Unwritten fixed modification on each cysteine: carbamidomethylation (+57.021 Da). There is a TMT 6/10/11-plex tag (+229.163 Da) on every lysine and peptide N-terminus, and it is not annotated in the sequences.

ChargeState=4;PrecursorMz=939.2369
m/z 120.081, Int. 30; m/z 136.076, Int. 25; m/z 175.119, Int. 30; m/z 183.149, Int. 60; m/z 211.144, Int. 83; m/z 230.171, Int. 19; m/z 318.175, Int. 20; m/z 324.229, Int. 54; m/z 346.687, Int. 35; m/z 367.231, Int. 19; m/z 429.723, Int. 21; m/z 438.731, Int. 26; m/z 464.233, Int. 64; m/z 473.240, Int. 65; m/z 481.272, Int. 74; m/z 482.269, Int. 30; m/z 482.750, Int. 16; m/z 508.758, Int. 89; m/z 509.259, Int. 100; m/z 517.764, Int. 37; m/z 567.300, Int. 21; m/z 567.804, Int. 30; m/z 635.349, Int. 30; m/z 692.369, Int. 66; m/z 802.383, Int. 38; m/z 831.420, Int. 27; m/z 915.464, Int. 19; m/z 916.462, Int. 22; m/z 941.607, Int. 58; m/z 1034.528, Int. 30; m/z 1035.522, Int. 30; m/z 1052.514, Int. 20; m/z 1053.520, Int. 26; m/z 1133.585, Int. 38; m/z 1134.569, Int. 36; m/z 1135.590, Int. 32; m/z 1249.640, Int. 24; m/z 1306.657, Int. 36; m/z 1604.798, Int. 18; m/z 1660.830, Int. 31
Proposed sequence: HNPGGPSSAVPLLLSYFQGPEAGPVHLFTTYDR [probable]
Precursor error: +0.8 ppm
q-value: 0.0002
From protein: Retinol-binding protein 3 (RBP3, P10745)
Protein positions: 480-512
Organism: Homo sapiens
Order not fixed by the main ion series: P3-G4, P6-S7, S8-A9, P11-V25, F28-D32
Fragment assignments: 509.259 b9-NH3²⁺ | 508.758 b9-H2O²⁺ | 211.144 int. PL | 481.272 b2 | 692.369 b5 | 473.240 b8-H2O²⁺ | 183.149 int. PL-CO | 324.229 int. PLL | 802.383 y6 | 1133.585 b10 | 517.764 b9²⁺ | 1134.569 y9-NH3 | 346.687 b5²⁺ | 1034.528 b9 | 175.119 y1 | 635.349 b4 | 120.081 Imm-F | 1053.520 y8 iso1 | 438.731 b7²⁺ | 136.076 Imm-Y | 916.462 y7 iso1 | 567.300 b10²⁺ | 429.723 b7-H2O²⁺ | 1052.514 y8 | 318.175 b4²⁺ | 367.231 b1 | 915.464 y7 | 230.171 whole tag

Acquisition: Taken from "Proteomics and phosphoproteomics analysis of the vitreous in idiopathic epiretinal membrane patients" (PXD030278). Taxon: Homo sapiens. The study characterizes the vitreous proteome and phosphoproteome of patients with idiopathic epiretinal membrane, compared with patients with idiopathic macular hole as controls, to find fibrosis-related biomarkers and therapeutic targets. Samples were TMT-labelled and pooled, with parallel reaction monitoring used for verification. Experimental condition: material: vitreous humor. Proteins were subjected to digestion with trypsin. Instrument = Orbitrap Exploris 480; fragmentation = HCD.